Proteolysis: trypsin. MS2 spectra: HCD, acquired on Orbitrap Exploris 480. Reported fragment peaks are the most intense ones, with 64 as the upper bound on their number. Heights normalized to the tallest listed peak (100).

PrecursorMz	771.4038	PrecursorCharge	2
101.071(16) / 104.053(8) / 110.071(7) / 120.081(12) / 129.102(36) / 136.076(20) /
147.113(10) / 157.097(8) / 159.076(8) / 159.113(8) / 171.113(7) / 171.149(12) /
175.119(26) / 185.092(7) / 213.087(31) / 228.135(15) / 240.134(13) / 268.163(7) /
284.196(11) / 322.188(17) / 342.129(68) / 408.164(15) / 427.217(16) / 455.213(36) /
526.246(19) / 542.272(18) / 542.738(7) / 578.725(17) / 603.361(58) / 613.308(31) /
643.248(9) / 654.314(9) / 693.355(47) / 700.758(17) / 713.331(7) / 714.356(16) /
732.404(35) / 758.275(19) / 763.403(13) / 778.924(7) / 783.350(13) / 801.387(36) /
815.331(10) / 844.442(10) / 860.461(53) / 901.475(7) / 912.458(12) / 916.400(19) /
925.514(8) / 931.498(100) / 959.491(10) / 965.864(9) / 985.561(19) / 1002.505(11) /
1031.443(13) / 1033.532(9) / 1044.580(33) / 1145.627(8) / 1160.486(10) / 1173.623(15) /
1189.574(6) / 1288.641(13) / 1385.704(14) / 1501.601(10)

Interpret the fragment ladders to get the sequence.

Neutral mass 1540.793 Da (precursor m/z 771.4038, 2+).

y fragments, read from the C-terminus, starting with one water and one proton (19.018):
y1 175.119: +156.101 = R
y2 322.188: +147.069 = F
y 603.361: +281.173 = an unassigned stretch
y 732.404: +129.043 = E
y 860.461: +128.057 = Q
y 931.498: +71.037 = A
y 1044.580: +113.082 = L/I
y 1173.623: +129.043 = E
y 1288.641: +115.018 = D
y 1385.704: +97.063 = P
The last y ion falls 156.10 short of MH+, which corresponds to a gap (could be R, or G + V, in either order)

That gives {156.10}PDELAQE{281.173}FR; these steps do not settle the rest. Mass does not tell L from I, so L stands for either.

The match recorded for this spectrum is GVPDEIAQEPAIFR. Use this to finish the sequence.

Gap 156.10 -> GV (156.090)
Gap 281.173 -> PAI (281.174)
Its calculated mass is 1540.789 Da, and the precursor gives 1540.793.

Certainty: 0.99
Peak identities:
- imm. Q, 101.071
- imm. F, 120.081
- a2, 129.102
- b2, 157.097
- y1, 175.119
- y2, 322.188
- internal PDE, 342.129
- internal PDEI, 455.213
- internal PDEIA, 526.246
- y5, 603.361
- y12²⁺, 693.355
- y6, 732.404
- y7, 860.461
- y8, 931.498
- y9, 1044.580
- y10, 1173.623
- y11, 1288.641
- y12, 1385.704